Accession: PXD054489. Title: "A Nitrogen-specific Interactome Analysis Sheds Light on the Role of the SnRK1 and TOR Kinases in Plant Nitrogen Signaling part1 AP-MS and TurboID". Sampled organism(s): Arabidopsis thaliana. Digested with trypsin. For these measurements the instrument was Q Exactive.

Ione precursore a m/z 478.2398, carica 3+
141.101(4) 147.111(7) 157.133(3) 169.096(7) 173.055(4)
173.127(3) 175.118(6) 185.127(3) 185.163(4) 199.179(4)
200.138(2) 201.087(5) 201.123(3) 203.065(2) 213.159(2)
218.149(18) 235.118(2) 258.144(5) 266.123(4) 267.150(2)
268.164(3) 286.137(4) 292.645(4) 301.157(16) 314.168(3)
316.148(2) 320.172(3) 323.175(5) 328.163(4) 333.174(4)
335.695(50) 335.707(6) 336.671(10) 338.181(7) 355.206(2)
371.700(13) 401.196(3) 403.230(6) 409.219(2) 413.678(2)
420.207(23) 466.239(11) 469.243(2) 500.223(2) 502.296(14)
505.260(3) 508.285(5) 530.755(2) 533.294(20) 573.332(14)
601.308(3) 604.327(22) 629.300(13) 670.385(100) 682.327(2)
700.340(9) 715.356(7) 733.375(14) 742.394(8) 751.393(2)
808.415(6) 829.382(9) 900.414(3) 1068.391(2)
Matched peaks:
- 147.111: y1 +K
- 218.149: y2 +A
- 333.174: y3 +D
- 420.207: y4 +S
- 533.294: y5 +L
- 267.150: y5++
- 604.327: y6 +A
- 733.375: y7 +E
- 201.123: b2 +SL
- 338.181: b3 +H
- 466.239: b4 +Q
- 629.300: b5 +Y
- 700.340: b6 +A
- 829.382: b7 +E
- 900.414: b8 +A
- 200.138: y2-H2O
- 316.148: y3-NH3
- 258.144: y5-H2O++
- 715.356: y7-H2O
- 320.172: b3-H2O
- 682.327: b6-H2O
- 173.127: a2
- 601.308: a5
- 314.168: int. EAL
- 500.223: int. HQYA
Ranking:
- SLHQYAEALSDAK - 0.99
Modifications: none
Molecular formula: C62H97N17O22
Monoisotopic mass: 1431.6994 Da
Intensity explained: 37%
Bonds covered: 11 of 12
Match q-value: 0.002
Observed mass: 1431.698 Da
Peptide ends: one end was not made by the enzyme